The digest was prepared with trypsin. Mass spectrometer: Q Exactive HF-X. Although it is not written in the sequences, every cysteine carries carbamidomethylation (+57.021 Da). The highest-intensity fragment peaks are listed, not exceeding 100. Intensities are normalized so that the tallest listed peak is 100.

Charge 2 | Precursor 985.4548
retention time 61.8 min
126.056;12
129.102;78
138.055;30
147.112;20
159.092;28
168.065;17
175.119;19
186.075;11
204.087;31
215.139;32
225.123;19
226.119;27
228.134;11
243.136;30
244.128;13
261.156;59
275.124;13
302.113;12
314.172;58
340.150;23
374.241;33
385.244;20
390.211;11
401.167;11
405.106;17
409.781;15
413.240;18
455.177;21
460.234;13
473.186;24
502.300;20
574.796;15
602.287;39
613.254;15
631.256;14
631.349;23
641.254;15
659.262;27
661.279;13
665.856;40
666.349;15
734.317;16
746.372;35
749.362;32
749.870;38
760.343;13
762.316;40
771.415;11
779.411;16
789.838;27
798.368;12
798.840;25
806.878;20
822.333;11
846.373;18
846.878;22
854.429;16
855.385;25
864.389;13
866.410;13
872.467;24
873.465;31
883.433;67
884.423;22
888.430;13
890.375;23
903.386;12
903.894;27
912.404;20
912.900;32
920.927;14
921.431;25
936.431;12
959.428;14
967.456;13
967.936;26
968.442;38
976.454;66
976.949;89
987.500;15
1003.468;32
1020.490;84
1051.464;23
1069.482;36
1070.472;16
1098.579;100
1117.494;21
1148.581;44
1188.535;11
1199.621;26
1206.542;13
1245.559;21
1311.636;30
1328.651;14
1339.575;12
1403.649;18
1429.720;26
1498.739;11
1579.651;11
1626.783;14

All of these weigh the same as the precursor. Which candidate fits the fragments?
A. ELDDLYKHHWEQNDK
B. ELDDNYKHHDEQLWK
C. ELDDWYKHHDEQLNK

Answer C: ELDDWYKHHDEQLNK. Matched b and y fragment ions: 8 for A, 8 for B and 23 for C.

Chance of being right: 0.99
Annotation: 147.112 (y1) | 261.156 (y2) | 374.241 (y3) | 502.300 (y4) | 631.349 (y5) | 746.372 (y6) | 883.433 (y7) | 1020.490 (y8) | 1148.581 (y9) | 574.796 (y9(2+)) | 1311.636 (y10) | 749.362 (y11(2+)) | 806.878 (y12(2+)) | 864.389 (y13(2+)) | 920.927 (y14(2+)) | 243.136 (b2) | 473.186 (b4) | 659.262 (b5) | 822.333 (b6) | 1339.575 (b10) | 798.840 (b12(2+)) | 855.385 (b13(2+)) | 912.404 (b14(2+)) | 129.102 (y1-H2O) | 244.128 (y2-NH3) | 866.410 (y7-NH3) | 1003.468 (y8-NH3) | 798.368 (y12-NH3(2+)) | 225.123 (b2-H2O) | 340.150 (b3-H2O) | 455.177 (b4-H2O) | 641.254 (b5-H2O) | 1069.482 (b8-H2O) | 1070.472 (b8-NH3) | 1206.542 (b9-H2O) | 661.279 (b10-H2O(2+)) | 1579.651 (b12-NH3) | 789.838 (b12-H2O(2+)) | 846.373 (b13-H2O(2+)) | 846.878 (b13-NH3(2+)) | 903.386 (b14-H2O(2+)) | 903.894 (b14-NH3(2+)) | 215.139 (a2) | 976.454 (precursor-H2O(2+)) | 976.949 (precursor-NH3(2+)) | 228.134 (int(LN)) | 275.124 (int(HH)) | 302.113 (int(DW)) | 159.092 (imm W) | 749.870 (y11(2+)+i) | 912.900 (b14(2+)+i) | 921.431 (y14(2+)+i)